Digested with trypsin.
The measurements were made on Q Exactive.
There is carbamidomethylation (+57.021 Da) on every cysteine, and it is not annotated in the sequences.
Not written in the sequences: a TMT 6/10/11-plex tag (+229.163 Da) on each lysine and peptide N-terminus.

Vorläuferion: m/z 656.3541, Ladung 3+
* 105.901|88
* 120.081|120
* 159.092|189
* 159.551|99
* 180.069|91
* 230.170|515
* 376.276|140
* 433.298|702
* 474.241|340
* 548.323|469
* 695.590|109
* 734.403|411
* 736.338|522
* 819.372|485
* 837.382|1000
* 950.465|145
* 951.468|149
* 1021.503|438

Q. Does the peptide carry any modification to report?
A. The answer is no.

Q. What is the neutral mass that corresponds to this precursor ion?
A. Applying (m/z − 1.00728) × 3 yields 1966.040 Da.

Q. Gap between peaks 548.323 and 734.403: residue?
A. Spacing 186.080 -> tryptophan (W), residue mass 186.079.

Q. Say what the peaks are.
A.
376.276 → y1
433.298 → y2
548.323 → y3
734.403 → y4
474.241 → b2
736.338 → b4
837.382 → b5
950.465 → b6
1021.503 → b7
819.372 → b5-H2O
120.081 → immonium F
159.092 → immonium W
230.170 → whole tag
951.468 → b6 13C

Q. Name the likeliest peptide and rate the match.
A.
1. EDFDTIAVIWDGK (firm, 99%)

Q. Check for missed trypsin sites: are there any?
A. Missed cleavages: none.

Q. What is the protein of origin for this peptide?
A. Apolipoprotein M (apom, A0A8M1NXE0), residues 113 to 125.

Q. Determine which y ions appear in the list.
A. y1, y2, y3 and y4.